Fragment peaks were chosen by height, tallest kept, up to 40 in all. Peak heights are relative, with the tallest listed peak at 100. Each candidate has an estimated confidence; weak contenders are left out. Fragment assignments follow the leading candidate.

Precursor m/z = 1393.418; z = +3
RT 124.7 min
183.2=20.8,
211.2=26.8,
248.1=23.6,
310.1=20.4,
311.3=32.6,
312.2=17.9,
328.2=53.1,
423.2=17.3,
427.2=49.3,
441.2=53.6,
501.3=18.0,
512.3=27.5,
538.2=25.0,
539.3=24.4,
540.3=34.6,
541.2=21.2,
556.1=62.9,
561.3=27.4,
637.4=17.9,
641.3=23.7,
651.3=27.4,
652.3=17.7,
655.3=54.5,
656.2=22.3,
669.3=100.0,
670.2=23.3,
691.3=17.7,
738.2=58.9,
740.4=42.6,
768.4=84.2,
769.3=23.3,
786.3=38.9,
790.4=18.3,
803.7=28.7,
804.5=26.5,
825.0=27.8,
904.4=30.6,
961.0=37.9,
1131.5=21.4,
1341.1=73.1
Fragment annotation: 248.1: y2 +TK, 561.3: y5 +AEL, 211.2: b2 +LP, 441.2: b4 +TE, 540.3: b5 +V, 691.3: b6 +E(+21.98), 790.4: b7 +V, 904.4: b18++, 961.0: b19++ +L, 423.2: b4-H2O, 183.2: a2, 512.3: a5
Top hit: LPTEVEVPVIGGHSGVTILPLLSQIPGVSFTEQEAAELTK + a sodium ion in place of a proton (+21.982 Da) (site open)
Estimated confidence: 40%
Other possibilities: none found

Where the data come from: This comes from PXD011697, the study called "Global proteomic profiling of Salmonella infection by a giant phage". Sample: Salmonella phage SPN3US. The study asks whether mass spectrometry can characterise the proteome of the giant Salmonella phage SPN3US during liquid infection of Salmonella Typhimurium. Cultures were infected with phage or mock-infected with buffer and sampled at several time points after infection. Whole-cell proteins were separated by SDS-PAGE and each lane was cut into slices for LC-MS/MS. Sample conditions: material: cells; medium: M9CA medium with glucose. Protease for the digest: trypsin. The mass spectrometer used for acquisition was Orbitrap Fusion Lumos. Fragment m/z values are accurate only to about 0.5.